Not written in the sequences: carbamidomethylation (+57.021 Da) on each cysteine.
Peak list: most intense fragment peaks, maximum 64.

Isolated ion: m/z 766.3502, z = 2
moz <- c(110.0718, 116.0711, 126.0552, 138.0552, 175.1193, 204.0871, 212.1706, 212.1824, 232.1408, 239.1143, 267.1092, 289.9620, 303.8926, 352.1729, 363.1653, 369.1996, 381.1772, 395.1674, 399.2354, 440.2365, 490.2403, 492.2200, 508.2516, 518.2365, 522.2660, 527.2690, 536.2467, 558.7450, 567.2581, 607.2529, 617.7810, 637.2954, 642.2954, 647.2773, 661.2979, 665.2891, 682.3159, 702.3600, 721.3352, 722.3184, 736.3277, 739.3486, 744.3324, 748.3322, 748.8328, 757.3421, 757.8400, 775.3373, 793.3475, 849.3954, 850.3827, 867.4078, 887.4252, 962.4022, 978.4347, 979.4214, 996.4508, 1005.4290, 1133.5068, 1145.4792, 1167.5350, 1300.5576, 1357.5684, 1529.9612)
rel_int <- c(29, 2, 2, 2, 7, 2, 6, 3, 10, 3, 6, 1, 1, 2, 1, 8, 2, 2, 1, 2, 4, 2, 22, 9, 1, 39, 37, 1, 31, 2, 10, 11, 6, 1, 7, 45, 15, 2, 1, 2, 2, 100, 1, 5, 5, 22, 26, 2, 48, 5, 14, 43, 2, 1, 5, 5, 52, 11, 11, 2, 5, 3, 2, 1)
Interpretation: [-17.0265]-QVSTHEQPDSAHGR
Certainty: 0.99
Mods: cyclisation to pyroglutamate on the N-terminus
Elemental formula: C62H94N22O24
Error: +3.1 ppm
Matched intensity: 91%
Protein match: Filaggrin (FLG, P20930)
Protein positions: 471-484
Protein's organism: Homo sapiens
Precursor neutral mass: 1530.686 Da
Order not shown by the fragments: Q1-V2
Peak identities: 110.0718 is H immonium; 175.1193 is y1; 232.1408 is y2; 239.1143 is int(TH); 267.1092 is int(HE); 352.1729 is y3-NH3; 369.1996 is y3; 381.1772 is b4-H2O; 395.1674 is int(HEQ); 440.2365 is y4; 492.2200 is int(HEQP); 508.2516 is a5; 518.2365 is b5-H2O; 527.2690 is y5; 536.2467 is b5; 558.7450 is y10-NH3²⁺; 567.2581 is y10²⁺; 617.7810 is y11²⁺; 637.2954 is a6; 642.2954 is y6; 647.2773 is b6-H2O; 661.2979 is y12²⁺; 665.2891 is b6; 721.3352 is y7-H2O; 722.3184 is y7-NH3; 739.3486 is y7; 757.3421 is prec-H2O²⁺; 757.8400 is prec-NH3²⁺; 775.3373 is b7-H2O; 793.3475 is b7; 849.3954 is y8-H2O; 850.3827 is y8-NH3; 867.4078 is y8; 978.4347 is y9-H2O; 979.4214 is y9-NH3; 996.4508 is y9; 1005.4290 is b9; 1133.5068 is y10; 1145.4792 is b11-H2O; 1300.5576 is b12; 1357.5684 is b13

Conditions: The sample was prepared from Homo sapiens. Experimental condition: material: stimulated saliva; extract: LysC and trypsin digest; method: nano-LC C18 reversed phase, Q Exactive HF, top12 DDA HCD. The data were collected using HCD fragmentation.